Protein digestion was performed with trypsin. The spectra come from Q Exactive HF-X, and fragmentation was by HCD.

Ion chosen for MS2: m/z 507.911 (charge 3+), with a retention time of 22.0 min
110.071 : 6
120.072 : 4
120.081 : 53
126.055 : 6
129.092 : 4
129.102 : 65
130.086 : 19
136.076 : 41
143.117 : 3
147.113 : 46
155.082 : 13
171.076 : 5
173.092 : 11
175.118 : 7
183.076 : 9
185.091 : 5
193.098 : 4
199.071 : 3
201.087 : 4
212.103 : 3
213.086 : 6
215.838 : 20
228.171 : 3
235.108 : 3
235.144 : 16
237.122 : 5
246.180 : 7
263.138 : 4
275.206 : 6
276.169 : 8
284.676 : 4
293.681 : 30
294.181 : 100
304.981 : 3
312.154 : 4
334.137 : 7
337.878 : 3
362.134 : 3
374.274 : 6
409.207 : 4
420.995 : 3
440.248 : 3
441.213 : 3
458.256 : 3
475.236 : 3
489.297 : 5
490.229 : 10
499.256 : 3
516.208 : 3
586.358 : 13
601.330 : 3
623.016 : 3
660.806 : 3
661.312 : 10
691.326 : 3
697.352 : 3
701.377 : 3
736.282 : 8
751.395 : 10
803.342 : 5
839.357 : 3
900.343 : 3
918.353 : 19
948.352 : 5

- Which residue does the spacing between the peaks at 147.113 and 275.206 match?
  The separation is 128.093, consistent with lysine (K) at residue mass 128.095.

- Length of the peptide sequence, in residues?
  13 amino acid residues.

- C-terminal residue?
  That is lysine (K).

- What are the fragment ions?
  y1-18 (129.102), y1-17 (130.086), imm(Y) (136.076), y1 (147.113), a2 (173.092), b2-18 (183.076), b2 (201.087), y2 (275.206), y5-18^2+ (284.676), y5^2+ (293.681), internal-PDV (312.154), y3 (374.274), internal-PDVK (440.248), y11^3+ (441.213), y4 (489.297), y5 (586.358), y11^2+ (661.312), y6 (701.377), b7-18 (803.342), b8-18 (918.353)

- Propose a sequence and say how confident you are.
  1) EAGYREDDPDVKK | 99%